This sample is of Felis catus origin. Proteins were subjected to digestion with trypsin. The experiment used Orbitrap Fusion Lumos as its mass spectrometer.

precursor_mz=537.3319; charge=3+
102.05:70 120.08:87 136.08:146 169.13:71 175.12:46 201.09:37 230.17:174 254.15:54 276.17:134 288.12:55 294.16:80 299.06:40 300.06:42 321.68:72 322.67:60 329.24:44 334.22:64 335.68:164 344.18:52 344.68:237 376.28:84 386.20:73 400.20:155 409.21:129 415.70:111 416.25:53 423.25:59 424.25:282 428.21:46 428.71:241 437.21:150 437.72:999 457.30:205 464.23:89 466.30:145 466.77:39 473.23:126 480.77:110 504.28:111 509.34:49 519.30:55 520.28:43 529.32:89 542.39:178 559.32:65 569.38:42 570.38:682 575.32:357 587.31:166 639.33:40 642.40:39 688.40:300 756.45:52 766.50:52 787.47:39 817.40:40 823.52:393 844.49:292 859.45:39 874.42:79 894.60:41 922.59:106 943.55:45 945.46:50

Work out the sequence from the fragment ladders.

In neutral form, the 3+ precursor at m/z 537.3319 has a mass of 1608.974 Da.

Reading from the C-terminal end, the y series starts at water plus a proton (19.018):
y1 175.12: +156.10 = R
y2 276.17: +101.05 = T
y4 504.28: +228.11 = a mass that would fit D + L/I, or E + V, or M + P
y5 575.32: +71.04 = A
y6 688.40: +113.08 = L/I
y7 787.47: +99.07 = V
y8 844.49: +57.02 = G
y9 943.55: +99.06 = V
From: last y ion; to: whole peptide (MH+); difference: 666.43 = a gap of unknown composition

From the N-terminus, the b series, with one proton (1.007) as its origin:
b? 457.30: +456.29 = a mass that would fit A + R, or L/I + N, or Q + V, after taking off the terminal +229.16
b? 570.38: +113.08 = L/I
b? 766.50: +196.12 = a mass that would fit P + V
b? 823.52: +57.02 = G
b? 922.59: +99.07 = V

Between the cleavages of b 570.38 and y 943.55, by the precursor mass: 97.06 = P

Reading, N- to C-terminus: [gap 456.29]LPVGVLA[gap 228.11]TR (unresolved stretches are given as masses). I and L are not distinguished.

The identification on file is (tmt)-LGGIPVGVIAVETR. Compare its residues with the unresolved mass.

The gap of 456.29 is (tmt)-LGG, calculated 456.290.
The gap of 228.11 is VE, calculated 228.111.
Whole peptide: calculated 1608.977 Da, measured 1608.974.

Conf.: 0.99
Assignments: b4 570.38; b7 823.52; y5 575.32; y6 688.40; y8 844.49; b3 457.30; a4 542.39; whole tag 230.17; y2 276.17; y4 504.28; b8 922.59; E immonium 102.05; y13^3 423.25; PVG internal 254.15; b6 766.50; y1 175.12; y9 943.55; a8 894.60; y7 787.47